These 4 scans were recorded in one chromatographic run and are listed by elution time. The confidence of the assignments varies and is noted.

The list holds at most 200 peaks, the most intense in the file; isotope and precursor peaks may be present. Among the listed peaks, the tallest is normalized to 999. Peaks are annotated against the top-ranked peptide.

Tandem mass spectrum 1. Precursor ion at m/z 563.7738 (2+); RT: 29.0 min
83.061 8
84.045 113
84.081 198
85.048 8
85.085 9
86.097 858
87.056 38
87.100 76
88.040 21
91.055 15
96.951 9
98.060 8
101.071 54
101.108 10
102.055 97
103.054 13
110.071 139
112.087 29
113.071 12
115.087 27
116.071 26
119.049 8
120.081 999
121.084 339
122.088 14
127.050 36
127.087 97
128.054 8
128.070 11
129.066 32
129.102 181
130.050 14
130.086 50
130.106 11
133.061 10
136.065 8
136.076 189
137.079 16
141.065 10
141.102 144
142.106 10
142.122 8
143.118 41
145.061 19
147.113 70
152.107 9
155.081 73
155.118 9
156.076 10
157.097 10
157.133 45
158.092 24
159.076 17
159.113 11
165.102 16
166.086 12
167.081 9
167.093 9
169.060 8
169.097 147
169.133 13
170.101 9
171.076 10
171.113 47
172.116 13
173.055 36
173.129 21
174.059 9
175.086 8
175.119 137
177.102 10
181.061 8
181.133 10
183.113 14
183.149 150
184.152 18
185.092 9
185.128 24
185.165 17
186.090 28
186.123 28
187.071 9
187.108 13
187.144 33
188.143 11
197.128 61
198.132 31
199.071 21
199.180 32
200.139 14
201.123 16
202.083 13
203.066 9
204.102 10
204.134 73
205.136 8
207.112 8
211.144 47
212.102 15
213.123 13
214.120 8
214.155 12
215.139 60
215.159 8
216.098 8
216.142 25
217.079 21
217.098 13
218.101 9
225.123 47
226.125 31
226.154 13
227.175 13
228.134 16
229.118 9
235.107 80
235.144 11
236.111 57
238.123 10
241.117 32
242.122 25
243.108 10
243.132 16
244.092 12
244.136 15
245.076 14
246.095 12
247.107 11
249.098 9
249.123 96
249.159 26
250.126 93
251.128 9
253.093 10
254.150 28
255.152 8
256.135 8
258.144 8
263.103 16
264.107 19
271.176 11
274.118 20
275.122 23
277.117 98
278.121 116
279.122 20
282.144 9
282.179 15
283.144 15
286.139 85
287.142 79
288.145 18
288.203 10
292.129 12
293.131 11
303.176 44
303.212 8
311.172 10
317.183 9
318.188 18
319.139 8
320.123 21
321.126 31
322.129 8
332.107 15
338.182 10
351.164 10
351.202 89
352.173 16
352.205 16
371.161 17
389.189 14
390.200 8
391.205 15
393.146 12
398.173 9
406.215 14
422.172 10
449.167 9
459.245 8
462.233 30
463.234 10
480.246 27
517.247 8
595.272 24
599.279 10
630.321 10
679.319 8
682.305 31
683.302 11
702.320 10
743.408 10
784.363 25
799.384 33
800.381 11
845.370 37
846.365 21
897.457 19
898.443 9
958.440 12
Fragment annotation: y1 = 147.113, y2 = 204.134, y3 = 351.202, y4 = 480.246, y5 = 595.272, y6 = 682.305, y7 = 845.370, b2 = 169.097, b3 = 282.179, y1-18 = 129.102, y1-17 = 130.086, y2-18 = 186.123, y2-17 = 187.108, y4-18 = 462.233, a2 = 141.102, internal-PI-28 = 183.149, internal-SN(deam) = 203.066, internal-PI = 211.144, internal-N(deam)E = 245.076, internal-EF-28 = 249.123, internal-EF = 277.117, internal-SN(deam)E = 332.107, internal-N(deam)EFG = 449.167, E-18 immonium = 84.045, K-17 immonium = 84.081, L/I immonium = 86.097, K immonium = 101.108, E immonium = 102.055, F immonium = 120.081, Y immonium = 136.076, E-18 immonium iso1 = 85.048, K-17 immonium iso1 = 85.085, L/I immonium iso1 = 87.100, y1-18 iso1 = 130.106, Y immonium iso1 = 137.079, a2 iso1 = 142.106, b2 iso1 = 170.101, internal-PI-28 iso1 = 184.152, y2 iso1 = 205.136, y3 iso1 = 352.205, y4-18 iso1 = 463.234, y6 iso1 = 683.302
Candidate: APIYSN(deam)EFGK [98%]

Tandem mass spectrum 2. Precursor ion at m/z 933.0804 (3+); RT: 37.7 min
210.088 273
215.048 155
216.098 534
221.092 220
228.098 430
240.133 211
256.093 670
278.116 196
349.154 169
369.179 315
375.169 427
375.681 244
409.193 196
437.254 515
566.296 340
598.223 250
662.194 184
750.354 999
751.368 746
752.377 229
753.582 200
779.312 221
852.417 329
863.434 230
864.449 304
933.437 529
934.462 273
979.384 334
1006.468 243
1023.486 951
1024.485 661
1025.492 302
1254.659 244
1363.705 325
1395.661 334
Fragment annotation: y3 = 437.254, y4 = 566.296, y6 = 751.368, y7 = 852.417, y9 = 1023.486, b2 = 216.098, y9-17 = 1006.468, internal-GYG = 278.116, y6 iso1 = 752.377, y9 iso1 = 1024.485, y9 iso2 = 1025.492
Candidate: TNTDGTGYGSTGYGASGGGIGNTGQEYVR [60%]

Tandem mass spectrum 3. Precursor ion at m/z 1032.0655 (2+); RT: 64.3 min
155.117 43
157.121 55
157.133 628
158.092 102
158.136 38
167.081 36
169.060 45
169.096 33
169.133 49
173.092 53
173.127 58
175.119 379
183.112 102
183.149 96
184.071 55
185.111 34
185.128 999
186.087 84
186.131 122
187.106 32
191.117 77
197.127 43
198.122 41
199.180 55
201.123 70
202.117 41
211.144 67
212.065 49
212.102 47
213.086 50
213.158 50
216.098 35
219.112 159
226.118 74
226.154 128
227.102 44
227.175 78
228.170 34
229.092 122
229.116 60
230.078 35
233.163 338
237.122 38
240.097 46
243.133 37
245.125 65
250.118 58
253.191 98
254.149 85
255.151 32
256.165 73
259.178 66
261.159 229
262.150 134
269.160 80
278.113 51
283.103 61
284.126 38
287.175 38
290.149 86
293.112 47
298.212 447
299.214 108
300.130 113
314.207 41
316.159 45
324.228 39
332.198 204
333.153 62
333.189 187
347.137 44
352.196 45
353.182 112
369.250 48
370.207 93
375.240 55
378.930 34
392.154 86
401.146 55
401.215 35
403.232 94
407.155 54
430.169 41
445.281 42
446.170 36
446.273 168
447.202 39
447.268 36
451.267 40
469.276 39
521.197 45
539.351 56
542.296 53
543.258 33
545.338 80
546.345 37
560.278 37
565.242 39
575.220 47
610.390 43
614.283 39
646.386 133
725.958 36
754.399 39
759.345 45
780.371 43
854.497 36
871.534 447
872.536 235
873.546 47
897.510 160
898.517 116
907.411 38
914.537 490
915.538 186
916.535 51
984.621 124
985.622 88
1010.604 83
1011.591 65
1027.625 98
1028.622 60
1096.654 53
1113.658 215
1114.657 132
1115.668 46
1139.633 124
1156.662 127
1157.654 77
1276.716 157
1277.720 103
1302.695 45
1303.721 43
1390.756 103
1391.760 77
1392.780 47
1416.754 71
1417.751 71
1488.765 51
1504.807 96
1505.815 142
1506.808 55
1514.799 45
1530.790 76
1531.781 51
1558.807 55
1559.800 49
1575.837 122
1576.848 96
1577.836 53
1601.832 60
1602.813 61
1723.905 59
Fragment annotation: none
Candidate: unknown

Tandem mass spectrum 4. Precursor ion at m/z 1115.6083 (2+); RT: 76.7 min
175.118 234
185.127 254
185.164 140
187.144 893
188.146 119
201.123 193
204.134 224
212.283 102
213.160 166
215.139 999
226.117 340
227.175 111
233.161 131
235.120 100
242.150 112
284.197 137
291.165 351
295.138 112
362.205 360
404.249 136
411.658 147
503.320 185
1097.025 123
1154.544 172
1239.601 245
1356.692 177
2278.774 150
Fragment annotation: y2 = 204.134, y3 = 291.165, y4 = 404.249, y5 = 503.320, b2 = 215.139, b3 = 362.205, b11 = 1239.601, a2 = 187.144, internal-LV-28 = 185.164, internal-LS = 201.123, internal-LV = 213.160, internal-PQ = 226.117, internal-IL = 227.175, a2 iso1 = 188.146
Candidate: TIFLPQHTDADYILVVLSGK [90%]

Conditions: The protease used was trypsin. Peptide fragmentation: HCD.